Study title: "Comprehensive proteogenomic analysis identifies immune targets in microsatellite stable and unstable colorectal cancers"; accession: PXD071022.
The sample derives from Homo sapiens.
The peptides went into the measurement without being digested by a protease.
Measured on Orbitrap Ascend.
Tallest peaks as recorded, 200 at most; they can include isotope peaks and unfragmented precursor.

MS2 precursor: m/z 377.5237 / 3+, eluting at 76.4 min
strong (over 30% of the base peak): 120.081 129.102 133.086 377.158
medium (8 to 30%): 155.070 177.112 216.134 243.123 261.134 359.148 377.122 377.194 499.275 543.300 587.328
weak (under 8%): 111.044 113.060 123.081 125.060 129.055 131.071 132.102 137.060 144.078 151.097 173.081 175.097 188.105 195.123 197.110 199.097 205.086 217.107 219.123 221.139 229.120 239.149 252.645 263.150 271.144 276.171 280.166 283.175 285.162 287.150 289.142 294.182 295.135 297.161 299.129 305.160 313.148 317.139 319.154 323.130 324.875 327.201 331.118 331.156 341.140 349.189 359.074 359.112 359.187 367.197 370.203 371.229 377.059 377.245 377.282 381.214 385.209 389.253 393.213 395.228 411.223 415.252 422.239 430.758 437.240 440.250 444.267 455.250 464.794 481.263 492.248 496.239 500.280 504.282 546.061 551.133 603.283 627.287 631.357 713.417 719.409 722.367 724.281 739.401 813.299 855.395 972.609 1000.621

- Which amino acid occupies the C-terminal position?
  Phenylalanine, i.e. F.

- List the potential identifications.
  FKIDMDSKF (confident, 99%)

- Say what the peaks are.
  120.081 → imm F
504.282 → b4
496.239 → y4
381.214 → y3
294.182 → y2
276.171 → b2
252.645 → b4++
855.395 → y7
389.253 → b3
627.287 → y5
492.248 → y8++

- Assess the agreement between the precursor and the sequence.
  Theoretical m/z 377.5232; mass error +1.3 ppm.